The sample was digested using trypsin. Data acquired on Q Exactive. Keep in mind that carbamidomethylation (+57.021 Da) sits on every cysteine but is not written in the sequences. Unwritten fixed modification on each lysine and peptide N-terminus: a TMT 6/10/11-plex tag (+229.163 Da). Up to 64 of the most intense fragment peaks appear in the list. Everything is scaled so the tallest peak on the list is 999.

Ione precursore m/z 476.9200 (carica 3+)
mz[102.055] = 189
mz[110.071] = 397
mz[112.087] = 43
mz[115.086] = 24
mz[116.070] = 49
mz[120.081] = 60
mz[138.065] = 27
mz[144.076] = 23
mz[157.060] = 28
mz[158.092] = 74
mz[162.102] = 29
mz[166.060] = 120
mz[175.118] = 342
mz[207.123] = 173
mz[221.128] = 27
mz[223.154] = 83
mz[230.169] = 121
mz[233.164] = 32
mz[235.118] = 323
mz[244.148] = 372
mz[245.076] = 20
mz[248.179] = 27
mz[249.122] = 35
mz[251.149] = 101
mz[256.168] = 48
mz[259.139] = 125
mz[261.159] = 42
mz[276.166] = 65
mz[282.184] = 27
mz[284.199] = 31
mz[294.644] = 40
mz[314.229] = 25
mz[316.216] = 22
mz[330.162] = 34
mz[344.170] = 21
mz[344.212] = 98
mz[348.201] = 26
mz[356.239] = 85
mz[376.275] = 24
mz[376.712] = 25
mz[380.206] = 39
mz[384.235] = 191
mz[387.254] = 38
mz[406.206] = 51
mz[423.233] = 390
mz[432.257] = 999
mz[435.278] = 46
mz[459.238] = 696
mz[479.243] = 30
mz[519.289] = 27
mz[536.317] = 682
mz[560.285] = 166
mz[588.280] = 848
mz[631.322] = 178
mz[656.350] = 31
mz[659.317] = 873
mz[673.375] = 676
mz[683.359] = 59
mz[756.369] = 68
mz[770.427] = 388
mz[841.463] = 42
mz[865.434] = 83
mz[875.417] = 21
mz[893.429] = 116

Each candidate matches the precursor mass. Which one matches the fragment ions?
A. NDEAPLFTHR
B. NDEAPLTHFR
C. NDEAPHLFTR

C, NDEAPHLFTR. Counting the matched b and y ions gives 10 for A, 10 for B and 13 for C.

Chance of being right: 99%
Identified fragments:
m/z 102.055: imm(E)
m/z 110.071: imm(H)
m/z 112.087: imm(R-NH3)
m/z 120.081: imm(F)
m/z 158.092: y1-NH3
m/z 175.118: y1
m/z 207.123: int. PH-CO
m/z 221.128: int. FT-CO
m/z 223.154: int. HL-CO
m/z 230.169: intact tag
m/z 233.164: int. LF-CO
m/z 235.118: int. PH
m/z 245.076: int. DE
m/z 249.122: int. FT
m/z 251.149: int. HL
m/z 259.139: y2-NH3
m/z 261.159: int. LF
m/z 276.166: y2
m/z 316.216: a1
m/z 344.212: b1
m/z 348.201: int. PHL
m/z 376.712: y6-H2O^2+
m/z 406.206: y3-NH3
m/z 423.233: y3
m/z 459.238: b2
m/z 519.289: y4-NH3
m/z 536.317: y4
m/z 560.285: a3
m/z 588.280: b3
m/z 631.322: a4
m/z 656.350: y5-NH3
m/z 659.317: b4
m/z 673.375: y5
m/z 756.369: b5
m/z 770.427: y6
m/z 841.463: y7
m/z 865.434: a6
m/z 875.417: b6-H2O
m/z 893.429: b6